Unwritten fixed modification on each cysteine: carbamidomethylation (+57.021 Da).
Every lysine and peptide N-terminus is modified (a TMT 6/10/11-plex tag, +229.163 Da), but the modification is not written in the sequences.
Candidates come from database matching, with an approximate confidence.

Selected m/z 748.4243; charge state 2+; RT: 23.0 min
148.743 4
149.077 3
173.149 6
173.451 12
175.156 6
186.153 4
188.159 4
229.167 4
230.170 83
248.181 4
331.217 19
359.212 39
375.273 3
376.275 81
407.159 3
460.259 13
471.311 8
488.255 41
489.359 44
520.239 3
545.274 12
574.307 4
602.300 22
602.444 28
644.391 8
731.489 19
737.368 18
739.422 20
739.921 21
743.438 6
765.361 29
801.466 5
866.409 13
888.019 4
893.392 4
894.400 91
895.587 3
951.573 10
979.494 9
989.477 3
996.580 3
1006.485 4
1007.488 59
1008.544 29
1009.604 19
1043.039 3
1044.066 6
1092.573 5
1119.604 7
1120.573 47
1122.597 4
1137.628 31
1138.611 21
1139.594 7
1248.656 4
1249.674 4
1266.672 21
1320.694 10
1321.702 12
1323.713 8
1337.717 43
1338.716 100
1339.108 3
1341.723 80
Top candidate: EEGGYEIIK (99%)
Modifications: only the fixed ones; Molecular formula: C62[13C]8H112N12[15N]2O21; Monoisotopic mass: 1494.8336 Da; Mass error: +0.3 ppm; Intensity explained: 61%; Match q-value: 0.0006; Neutral mass: 1494.834 Da; Residues whose order the peaks leave open: none
Peak labels: 376.275 -> y1, 489.359 -> y2, 602.444 -> y3, 731.489 -> y4, 951.573 -> y6, 1137.628 -> y8, 359.212 -> b1, 488.255 -> b2, 545.274 -> b3, 602.300 -> b4, 765.361 -> b5, 894.400 -> b6, 1007.488 -> b7, 1120.573 -> b8, 989.477 -> b7-H2O, 331.217 -> a1, 460.259 -> a2, 574.307 -> a4, 737.368 -> a5, 866.409 -> a6, 979.494 -> a7, 1092.573 -> a8, 739.422 -> parent-H2O 2+, 407.159 -> EGGY internal, 230.170 -> cleaved tag, 739.921 -> parent-H2O 2+ iso1

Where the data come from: The sample was prepared from Arabidopsis thaliana. Liquid nitrogen grinding, urea lysis, TCA precipitation, trypsin digestion, TMT 6-plex labelling, high pH RP-HPLC into 18 fractions, nanoLC-MS/MS on Q Exactive with EASY-nLC 1000. The sample: material: seedling. Cleavage enzyme: trypsin. The fragmentation method was HCD, and the measurements were made on Q Exactive.